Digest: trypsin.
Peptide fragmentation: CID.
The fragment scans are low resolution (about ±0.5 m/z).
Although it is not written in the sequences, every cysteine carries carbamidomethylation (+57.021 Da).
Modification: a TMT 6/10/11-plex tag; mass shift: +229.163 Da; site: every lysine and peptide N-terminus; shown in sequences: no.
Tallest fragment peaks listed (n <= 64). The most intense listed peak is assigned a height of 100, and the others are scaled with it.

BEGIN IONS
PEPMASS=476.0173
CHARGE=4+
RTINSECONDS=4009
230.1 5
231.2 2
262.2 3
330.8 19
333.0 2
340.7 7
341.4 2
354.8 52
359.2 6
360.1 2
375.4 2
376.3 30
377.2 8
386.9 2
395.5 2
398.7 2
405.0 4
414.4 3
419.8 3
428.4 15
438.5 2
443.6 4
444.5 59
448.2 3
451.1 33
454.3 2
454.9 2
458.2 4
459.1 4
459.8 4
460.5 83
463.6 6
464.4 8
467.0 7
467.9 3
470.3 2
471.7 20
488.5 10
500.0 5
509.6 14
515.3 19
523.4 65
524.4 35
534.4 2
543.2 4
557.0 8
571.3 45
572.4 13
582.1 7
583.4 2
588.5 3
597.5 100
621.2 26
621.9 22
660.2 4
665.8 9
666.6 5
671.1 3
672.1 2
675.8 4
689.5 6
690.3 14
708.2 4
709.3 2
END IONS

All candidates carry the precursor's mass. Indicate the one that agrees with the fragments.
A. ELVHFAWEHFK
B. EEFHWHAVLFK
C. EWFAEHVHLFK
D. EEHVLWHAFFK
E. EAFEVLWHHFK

Best fit: A

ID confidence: secure
Fragment matches:
y3^2	330.8
b4^2	354.8
y1	376.3
y1 M+1	377.2
b5^2	428.4
y8^3	444.5
b9^3	460.5
p-H2O^4	471.7
y5^2	488.5
b10^3 or y10-NH3^3	509.6
y2	523.4
b3	571.3
b3 M+1	572.4
y7^2	597.5
b8^2	621.2
y8^2	665.8
b4-H2O or b9^2	690.3